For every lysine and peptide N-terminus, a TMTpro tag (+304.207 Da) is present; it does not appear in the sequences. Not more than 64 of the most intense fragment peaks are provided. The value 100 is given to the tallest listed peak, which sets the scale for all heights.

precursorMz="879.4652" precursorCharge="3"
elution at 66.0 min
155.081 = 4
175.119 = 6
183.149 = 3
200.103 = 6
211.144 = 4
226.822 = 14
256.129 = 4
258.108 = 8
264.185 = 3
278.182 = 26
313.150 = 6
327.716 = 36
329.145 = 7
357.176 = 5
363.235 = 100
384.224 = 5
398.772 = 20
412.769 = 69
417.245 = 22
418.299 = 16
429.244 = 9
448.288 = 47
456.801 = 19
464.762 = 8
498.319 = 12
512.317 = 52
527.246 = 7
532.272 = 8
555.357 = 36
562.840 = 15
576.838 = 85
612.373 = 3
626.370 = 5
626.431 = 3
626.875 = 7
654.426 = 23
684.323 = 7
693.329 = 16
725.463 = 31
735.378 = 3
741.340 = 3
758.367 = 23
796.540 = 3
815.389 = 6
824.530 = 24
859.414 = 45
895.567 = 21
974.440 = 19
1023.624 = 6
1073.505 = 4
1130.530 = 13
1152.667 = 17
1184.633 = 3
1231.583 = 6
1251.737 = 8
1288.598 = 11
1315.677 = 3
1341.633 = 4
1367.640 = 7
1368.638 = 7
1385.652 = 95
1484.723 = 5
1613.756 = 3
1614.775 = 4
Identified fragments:
175.119	y1 +R
417.245	y3 +LE
532.272	y4 +D
758.367	y6 +PE
859.414	y7 +T
974.440	y8 +D
1073.505	y9 +V
1130.530	y10 +G
1231.583	y11 +T
1288.598	y12 +G
1385.652	y13 +P
693.329	y13 2+
1484.723	y14 +V
1613.756	y15 +E
418.299	b1 +I
555.357	b2 +H
278.182	b2 2+
654.426	b3 +V
327.716	b3 2+
725.463	b4 +A
363.235	b4 2+
824.530	b5 +V
412.769	b5 2+
895.567	b6 +A
448.288	b6 2+
1023.624	b7 +Q
512.317	b7 2+
1152.667	b8 +E
576.838	b8 2+
1251.737	b9 +V
626.370	b9 2+
741.340	y6-NH3
1367.640	y13-H2O
1368.638	y13-NH3
684.323	y13-H2O 2+
626.431	a3
796.540	a5
155.081	int(PG)
200.103	int(AQ)
256.129	int(PGT)
258.108	int(QE)
313.150	int(PGTG)
329.145	int(AQE)
357.176	int(QEV)
527.246	int(PGTGVD)
626.875	b9 2+ 13C
Matches:
- IHVAVAQEVPGTGVDTPEDLER | 0.99
PTMs: only the fixed ones | Elemental formula: C108[13C]7H187N29[15N]2O39 | Calculated mass: 2635.3778 Da | Error: -1.5 ppm | Intensity explained: 88% | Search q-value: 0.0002 | Observed mass: 2635.374 Da

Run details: The sample was digested using trypsin. The instrument in this experiment was Orbitrap Fusion Lumos.